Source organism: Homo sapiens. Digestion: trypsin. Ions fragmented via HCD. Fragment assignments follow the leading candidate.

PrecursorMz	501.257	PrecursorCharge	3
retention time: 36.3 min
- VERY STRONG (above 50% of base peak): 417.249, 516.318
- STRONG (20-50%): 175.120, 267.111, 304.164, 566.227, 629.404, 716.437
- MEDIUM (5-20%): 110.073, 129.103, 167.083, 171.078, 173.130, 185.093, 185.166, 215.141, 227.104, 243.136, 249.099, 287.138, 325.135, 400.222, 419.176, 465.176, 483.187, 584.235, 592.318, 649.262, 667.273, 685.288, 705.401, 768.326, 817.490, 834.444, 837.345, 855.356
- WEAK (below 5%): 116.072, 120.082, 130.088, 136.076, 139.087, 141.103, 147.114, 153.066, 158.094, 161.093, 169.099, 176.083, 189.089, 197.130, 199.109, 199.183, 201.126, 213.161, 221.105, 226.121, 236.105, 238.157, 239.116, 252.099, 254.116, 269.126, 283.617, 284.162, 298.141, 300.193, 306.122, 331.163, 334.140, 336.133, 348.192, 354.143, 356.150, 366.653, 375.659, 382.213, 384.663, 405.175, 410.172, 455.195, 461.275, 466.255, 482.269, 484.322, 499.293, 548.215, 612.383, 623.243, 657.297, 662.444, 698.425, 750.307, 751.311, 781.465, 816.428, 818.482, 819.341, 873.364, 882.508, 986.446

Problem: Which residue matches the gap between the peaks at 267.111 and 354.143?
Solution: Gap 87.032: serine (S), residue mass 87.032.

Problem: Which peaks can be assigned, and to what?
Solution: 175.120 y1 | 304.164 y2 | 417.249 y3 | 516.318 y4 | 629.404 y5 | 716.437 y6 | 817.490 y7 | 267.111 b2 | 354.143 b3 | 483.187 b4 | 584.235 b5 | 685.288 b6 | 873.364 b8 | 986.446 b9 | 158.094 y1-NH3 | 287.138 y2-NH3 | 400.222 y3-NH3 | 499.293 y4-NH3 | 698.425 y6-H2O | 249.099 b2-H2O | 336.133 b3-H2O | 465.176 b4-H2O | 566.227 b5-H2O | 283.617 b5-H2O++ | 667.273 b6-H2O | 334.140 b6-H2O++ | 768.326 b7-H2O | 384.663 b7-H2O++ | 855.356 b8-H2O | 239.116 a2 | 455.195 a4 | 161.093 internal TS-CO | 171.078 internal TS-H2O | 173.130 internal SL-CO | 185.166 internal LV-CO | 189.089 internal TS | 201.126 internal SL | 213.161 internal LV | 215.141 internal LE-CO | 243.136 internal LE | 300.193 internal SLV | 110.073 Imm-H

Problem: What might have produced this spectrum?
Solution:
#1 HESETTTSLVLER, probability 99%

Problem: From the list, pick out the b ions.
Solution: b2, b3, b4, b5, b6, b8 and b9.

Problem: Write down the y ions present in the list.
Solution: y1, y2, y3, y4, y5, y6 and y7.

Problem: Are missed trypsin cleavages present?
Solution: None were missed.

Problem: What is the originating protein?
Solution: Single-stranded DNA-binding protein, mitochondrial (SSBP1, Q04837), residues 16 to 28.